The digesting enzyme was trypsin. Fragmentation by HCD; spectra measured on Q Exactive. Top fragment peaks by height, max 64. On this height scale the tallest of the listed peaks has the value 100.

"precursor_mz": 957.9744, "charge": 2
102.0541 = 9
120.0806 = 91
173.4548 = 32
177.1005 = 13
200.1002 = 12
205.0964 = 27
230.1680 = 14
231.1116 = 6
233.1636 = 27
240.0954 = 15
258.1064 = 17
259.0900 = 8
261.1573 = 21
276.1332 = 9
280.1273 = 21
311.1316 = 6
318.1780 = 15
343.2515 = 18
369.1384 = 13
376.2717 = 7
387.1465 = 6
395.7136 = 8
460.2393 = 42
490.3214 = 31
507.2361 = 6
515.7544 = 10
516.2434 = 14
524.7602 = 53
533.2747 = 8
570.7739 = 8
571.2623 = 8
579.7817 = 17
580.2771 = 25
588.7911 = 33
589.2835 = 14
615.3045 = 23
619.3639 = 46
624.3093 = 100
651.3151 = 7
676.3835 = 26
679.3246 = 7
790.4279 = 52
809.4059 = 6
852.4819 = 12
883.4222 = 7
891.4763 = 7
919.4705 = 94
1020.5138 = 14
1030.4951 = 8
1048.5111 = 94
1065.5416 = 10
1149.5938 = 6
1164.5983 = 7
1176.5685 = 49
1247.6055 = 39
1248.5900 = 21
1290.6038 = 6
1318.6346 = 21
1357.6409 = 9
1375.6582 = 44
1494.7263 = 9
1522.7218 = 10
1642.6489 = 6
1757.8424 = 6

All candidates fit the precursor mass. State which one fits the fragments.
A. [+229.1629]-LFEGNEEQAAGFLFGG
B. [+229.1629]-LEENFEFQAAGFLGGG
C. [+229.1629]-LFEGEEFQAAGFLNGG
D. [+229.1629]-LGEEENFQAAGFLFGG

Which one? A, [+229.1629]-LFEGNEEQAAGFLFGG. Matching b and y ions: 13 for A, 1 for B, 4 for C and 8 for D.

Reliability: confident
Assigned peaks: 1048.5111 b7, 919.4705 b6, 120.0806 immonium F, 790.4279 b5, 1176.5685 b8, 619.3639 b3, 1375.6582 b11, 1247.6055 b9, 490.3214 b2, 205.0964 int GF, 233.1636 int FL-CO, 676.3835 b4, 1318.6346 b10, 280.1273 y3, 261.1573 int FL, 343.2515 b1, 258.1064 int EQ, 240.0954 int EQ-H2O, 318.1780 int GFL, 1020.5138 a7, 230.1680 cleaved tag, 369.1384 int EEQ-H2O, 177.1005 int GF-CO, 200.1002 int QA, 1522.7218 b12, 102.0541 immonium E, 1357.6409 b11-H2O, 276.1332 int AGF, 1030.4951 b7-H2O, 259.0900 int EE, 891.4763 a6, 387.1465 int EEQ